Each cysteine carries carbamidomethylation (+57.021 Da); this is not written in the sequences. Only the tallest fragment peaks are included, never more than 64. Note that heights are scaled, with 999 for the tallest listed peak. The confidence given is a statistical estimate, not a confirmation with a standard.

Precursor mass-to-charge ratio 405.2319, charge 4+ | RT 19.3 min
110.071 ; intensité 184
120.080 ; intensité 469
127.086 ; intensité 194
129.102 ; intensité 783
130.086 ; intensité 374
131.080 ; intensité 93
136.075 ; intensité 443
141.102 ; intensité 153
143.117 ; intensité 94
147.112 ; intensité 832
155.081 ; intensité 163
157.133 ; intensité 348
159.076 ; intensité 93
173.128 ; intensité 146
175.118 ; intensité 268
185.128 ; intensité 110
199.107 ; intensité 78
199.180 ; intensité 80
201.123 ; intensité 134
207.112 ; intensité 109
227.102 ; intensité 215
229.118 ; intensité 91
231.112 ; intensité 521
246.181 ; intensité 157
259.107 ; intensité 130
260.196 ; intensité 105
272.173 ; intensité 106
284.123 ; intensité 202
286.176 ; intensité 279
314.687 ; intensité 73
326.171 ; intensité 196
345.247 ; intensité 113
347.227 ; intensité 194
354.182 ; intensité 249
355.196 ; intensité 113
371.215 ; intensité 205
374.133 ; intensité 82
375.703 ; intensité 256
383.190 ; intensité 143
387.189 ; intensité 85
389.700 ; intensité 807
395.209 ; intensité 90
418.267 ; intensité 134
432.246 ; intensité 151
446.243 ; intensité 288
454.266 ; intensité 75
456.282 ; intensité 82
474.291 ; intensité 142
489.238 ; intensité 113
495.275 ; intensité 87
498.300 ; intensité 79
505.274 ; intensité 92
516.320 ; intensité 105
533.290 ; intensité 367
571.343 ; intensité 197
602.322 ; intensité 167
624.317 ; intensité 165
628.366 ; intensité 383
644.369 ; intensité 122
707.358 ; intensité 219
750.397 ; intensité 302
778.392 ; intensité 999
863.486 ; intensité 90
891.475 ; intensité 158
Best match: THRPTGGALVGPEVVK
Conf.: confident
Next best: none
Modified residues: none
Monoisotopic mass: 1616.8998 Da
Cleavages seen: 10 of 15
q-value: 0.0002
Precursor neutral mass: 1616.898 Da
Residues whose order the peaks leave open: T1-R3, P4-G7
Labelled peaks: Imm-H = 110.07; int GP-CO = 127.09; y1-H2O = 129.10; y1-NH3 = 130.09; int TG-CO = 131.08; y1 = 147.11; int GP = 155.08; int AL-CO = 157.13; int TG = 159.08; y3++ = 173.13; int AL = 185.13; int PT = 199.11; int EV-CO = 201.12; int PE = 227.10; int EV = 229.12; y2 = 246.18; int GPE = 284.12; y5++ = 286.18; y6++ = 314.69; int PEV = 326.17; y3 = 345.25; b7++ = 354.18; int VGPE = 383.19; b8++ = 389.70; b3 = 395.21; b9++ = 446.24; y9++ = 456.28; y4 = 474.29; y5 = 571.34; y6 = 628.37; b7 = 707.36; a8 = 750.40; b8 = 778.39; a9 = 863.49; b9 = 891.48

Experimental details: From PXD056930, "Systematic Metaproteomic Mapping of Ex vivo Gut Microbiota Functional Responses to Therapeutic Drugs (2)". The sample: organism: human gut metagenome; material: feces (ex vivo cultured gut microbiota). Enzyme used for proteolysis: trypsin. Run on Orbitrap Exploris 480, fragmented with HCD.